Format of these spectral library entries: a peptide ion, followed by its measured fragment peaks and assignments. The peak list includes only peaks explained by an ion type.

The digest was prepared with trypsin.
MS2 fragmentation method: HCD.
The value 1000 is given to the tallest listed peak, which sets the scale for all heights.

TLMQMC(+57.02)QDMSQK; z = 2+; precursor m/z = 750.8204
147.112 | 79 <y1>; 187.144 | 1000 <a2>;
197.127 | 24 <b2-H2O>; 215.139 | 632 <b2>;
216.097 | 29 <int(SQ)>; 257.161 | 24 <y2-H2O>;
258.145 | 41 <y2-NH3>; 260.106 | 364 <int(MQ)>;
275.169 | 37 <y2>; 289.096 | 26 <int(C(+57.02)Q)>;
292.079 | 29 <int(MC(+57.02))>; 346.179 | 47 <b3>;
362.204 | 245 <y3>; 391.147 | 25 <int(MQM)>;
404.123 | 109 <int(C(+57.02)QD)>; 420.136 | 25 <int(QMC(+57.02))>;
474.241 | 29 <b4>; 493.244 | 183 <y4>;
535.163 | 34 <int(MC(+57.02)QD)>; 551.178 | 22 <int(MQMC(+57.02))>;
569.227 | 93 <y9-H2O 2+>; 608.268 | 169 <y5>;
719.307 | 45 <y6-NH3>; 736.328 | 78 <y6>;
879.322 | 32 <y7-NH3>; 896.360 | 442 <y7>;
1027.398 | 567 <y8>; 1138.432 | 249 <y9-NH3>;
1155.453 | 184 <y9>; 1286.490 | 254 <y10>
Match probability: 0.99

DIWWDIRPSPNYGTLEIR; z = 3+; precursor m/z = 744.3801
159.092 | 1000 <immonium W>; 175.119 | 258 <y1>;
197.128 | 94 <int(TL-H2O)>; 201.123 | 570 <a2>;
215.139 | 148 <int(TL)>; 225.122 | 45 <int(LE-H2O)>;
229.118 | 161 <b2>; 243.133 | 49 <int(LE)>;
288.202 | 356 <y2>; 415.196 | 48 <b3>;
688.403 | 165 <y6>; 701.875 | 89 <y12 2+>;
749.902 | 46 <y13-NH3 2+>; 758.418 | 769 <y13 2+>;
815.928 | 486 <y14 2+>; 908.968 | 565 <y15 2+>;
993.501 | 43 <y16-NH3 2+>; 1002.009 | 276 <y16 2+>;
1002.513 | 389 <y16 2+ M+1>; 1246.634 | 156 <y11>
Match probability: 0.99